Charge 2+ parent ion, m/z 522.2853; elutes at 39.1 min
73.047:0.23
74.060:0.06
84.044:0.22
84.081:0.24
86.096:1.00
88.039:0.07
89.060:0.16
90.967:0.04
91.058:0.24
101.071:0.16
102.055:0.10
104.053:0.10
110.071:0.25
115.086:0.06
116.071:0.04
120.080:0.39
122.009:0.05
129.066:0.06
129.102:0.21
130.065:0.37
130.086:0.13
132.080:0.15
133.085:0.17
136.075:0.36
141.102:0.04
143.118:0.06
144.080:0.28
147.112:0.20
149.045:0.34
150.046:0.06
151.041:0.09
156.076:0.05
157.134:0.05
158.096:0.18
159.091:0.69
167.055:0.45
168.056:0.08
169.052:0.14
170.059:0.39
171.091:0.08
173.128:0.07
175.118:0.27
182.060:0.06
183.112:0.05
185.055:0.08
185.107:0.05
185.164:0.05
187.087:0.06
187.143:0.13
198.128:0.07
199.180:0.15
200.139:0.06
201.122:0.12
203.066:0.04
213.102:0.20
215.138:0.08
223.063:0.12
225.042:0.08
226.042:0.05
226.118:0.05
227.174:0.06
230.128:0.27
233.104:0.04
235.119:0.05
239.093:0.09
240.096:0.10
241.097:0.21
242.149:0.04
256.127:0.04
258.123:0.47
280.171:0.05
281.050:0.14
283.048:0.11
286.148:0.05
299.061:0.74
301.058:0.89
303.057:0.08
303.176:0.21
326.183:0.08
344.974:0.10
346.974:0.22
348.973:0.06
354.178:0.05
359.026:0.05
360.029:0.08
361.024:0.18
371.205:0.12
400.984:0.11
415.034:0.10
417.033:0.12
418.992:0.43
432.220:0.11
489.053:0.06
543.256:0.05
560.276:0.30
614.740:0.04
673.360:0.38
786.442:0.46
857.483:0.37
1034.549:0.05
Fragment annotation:
| m/z | ion |
|---|---|
| 175.118 | y1 +R |
| 303.176 | y2 +Q |
| 432.220 | y3 +E |
| 560.276 | y4 +Q |
| 673.360 | y5 +L |
| 786.442 | y6 +L |
| 857.483 | y7 +A |
| 258.123 | b2 +WA |
| 371.205 | b3 +L |
| 286.148 | y2-NH3 |
| 543.256 | y4-NH3 |
| 230.128 | a2 |
| 84.044 | E-H2O immonium |
| 86.096 | L/I immonium |
| 101.071 | Q immonium |
| 102.055 | E immonium |
| 159.091 | W immonium |
Best candidate: WALLQEQR (prob. 99%)
Modifications: none; Precursor error: +0.1 ppm; Share of listed intensity explained: 31%; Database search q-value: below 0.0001; Protein's organism: Canis lupus; Order not fixed by the main ion series: none

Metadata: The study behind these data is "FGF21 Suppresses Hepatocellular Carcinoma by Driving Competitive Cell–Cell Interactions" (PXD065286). Source organism: Canis lupus familiaris. Experimental condition: strain: MDCK; material: cells; genotype: FLAG-tagged ASK1 stable expression with tetracycline-inducible Scrib shRNA; extract: biotin switch, anti-FLAG immunoprecipitation of ASK1, trypsin digest. Peptides were produced with trypsin as the protease. The mass spectrometer was Q Exactive.